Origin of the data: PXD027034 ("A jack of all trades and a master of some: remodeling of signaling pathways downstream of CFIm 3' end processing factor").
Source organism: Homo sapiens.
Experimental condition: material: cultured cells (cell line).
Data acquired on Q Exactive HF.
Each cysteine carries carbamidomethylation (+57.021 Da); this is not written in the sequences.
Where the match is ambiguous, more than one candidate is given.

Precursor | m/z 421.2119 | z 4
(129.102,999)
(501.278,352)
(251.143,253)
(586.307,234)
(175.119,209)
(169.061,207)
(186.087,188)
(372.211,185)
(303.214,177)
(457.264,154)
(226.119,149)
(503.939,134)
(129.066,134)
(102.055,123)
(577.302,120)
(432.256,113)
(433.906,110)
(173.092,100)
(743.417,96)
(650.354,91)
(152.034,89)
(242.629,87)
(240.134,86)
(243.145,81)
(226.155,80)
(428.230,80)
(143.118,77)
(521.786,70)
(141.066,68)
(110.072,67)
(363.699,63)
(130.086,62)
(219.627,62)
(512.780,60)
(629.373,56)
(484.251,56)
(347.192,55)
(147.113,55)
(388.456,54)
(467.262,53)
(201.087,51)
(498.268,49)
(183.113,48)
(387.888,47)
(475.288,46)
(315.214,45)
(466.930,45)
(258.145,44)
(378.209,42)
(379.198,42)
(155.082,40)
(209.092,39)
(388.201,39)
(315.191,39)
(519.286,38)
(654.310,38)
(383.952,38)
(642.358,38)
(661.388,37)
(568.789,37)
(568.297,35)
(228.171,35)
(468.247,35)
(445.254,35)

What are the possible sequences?
GQVKEEGINKS[+79.9663]EKR
Estimated probability: 0.99

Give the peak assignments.
102.055 [immonium E], 169.061 [b2-NH3], 175.119 [y1], 186.087 [b2], 251.143 [y4-H3PO4++], 303.214 [y2], 315.191 [y5-H3PO4++], 372.211 [y6-H3PO4++], 432.256 [y3], 457.264 [y8-H3PO4++], 501.278 [y4-H3PO4], 521.786 [y9-H3PO4++], 586.307 [y10-H3PO4++], 629.373 [y5-H3PO4], 650.354 [y11-H3PO4++], 654.310 [b6-NH3], 743.417 [y6-H3PO4]

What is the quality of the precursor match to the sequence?
Expected m/z 421.2122; deviation -0.7 ppm.

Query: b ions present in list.
b2.

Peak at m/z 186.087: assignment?
m/z 186.087 corresponds to b2, i.e. the first 2 residues (GQ), charge 1+.